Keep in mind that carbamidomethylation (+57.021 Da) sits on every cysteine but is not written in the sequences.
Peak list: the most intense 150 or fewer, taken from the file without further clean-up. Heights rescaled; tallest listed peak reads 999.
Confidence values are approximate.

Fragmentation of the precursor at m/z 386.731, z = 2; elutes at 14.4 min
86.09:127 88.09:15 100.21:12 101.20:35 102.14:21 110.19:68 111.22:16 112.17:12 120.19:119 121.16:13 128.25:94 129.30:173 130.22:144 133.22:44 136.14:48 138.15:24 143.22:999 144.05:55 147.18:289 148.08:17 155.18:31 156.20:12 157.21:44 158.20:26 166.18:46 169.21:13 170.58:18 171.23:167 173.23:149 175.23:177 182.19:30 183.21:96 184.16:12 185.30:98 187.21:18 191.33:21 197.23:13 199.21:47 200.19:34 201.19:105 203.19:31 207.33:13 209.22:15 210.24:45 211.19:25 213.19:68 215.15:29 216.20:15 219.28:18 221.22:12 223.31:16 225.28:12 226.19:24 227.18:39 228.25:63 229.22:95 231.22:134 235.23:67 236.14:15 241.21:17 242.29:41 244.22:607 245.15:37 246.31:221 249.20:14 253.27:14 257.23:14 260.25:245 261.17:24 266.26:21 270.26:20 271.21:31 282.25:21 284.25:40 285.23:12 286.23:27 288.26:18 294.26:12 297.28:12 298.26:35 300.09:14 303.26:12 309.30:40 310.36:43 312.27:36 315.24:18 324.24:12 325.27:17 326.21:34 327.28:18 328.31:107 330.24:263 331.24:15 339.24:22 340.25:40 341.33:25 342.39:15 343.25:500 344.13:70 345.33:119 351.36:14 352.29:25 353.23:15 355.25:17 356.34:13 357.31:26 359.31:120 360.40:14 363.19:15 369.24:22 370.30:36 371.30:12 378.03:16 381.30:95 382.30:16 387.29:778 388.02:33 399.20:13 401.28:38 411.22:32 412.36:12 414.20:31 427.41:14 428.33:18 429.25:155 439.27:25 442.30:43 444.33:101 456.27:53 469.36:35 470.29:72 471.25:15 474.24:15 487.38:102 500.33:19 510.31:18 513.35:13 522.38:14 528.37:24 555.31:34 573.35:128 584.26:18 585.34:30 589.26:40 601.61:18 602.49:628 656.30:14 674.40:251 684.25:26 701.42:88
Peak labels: imm. L/I 86.09; a2 143.22; y1 147.18; b2 171.23; y4^2 244.22; y2 260.25; b3 286.23; y3 359.31; y3 13C 360.40; b4 414.20; y4 487.38; y5-NH3 585.34; y5 602.49; y6 701.42
What it could be:
- AVDQVIK (almost certain)
Calculated monoisotopic mass: 771.4491 Da; Bonds covered: 6 of 6; From protein: Phosphatidylinositol 4-phosphate 3-kinase C2 domain-containing subunit alpha (PIK3C2A, O00443); Protein positions: 573-579; Protein's organism: Homo sapiens; Stretches of unproven order: none

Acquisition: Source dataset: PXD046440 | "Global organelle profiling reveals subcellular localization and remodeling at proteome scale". The study covers Homo sapiens and Human coronavirus OC43. Sample details: strain: HEK293; material: cells. The proteins were cleaved with trypsin. The spectra come from Orbitrap Fusion Lumos, and fragmentation was by HCD. Fragment masses are of low resolution, good to about 0.5 m/z.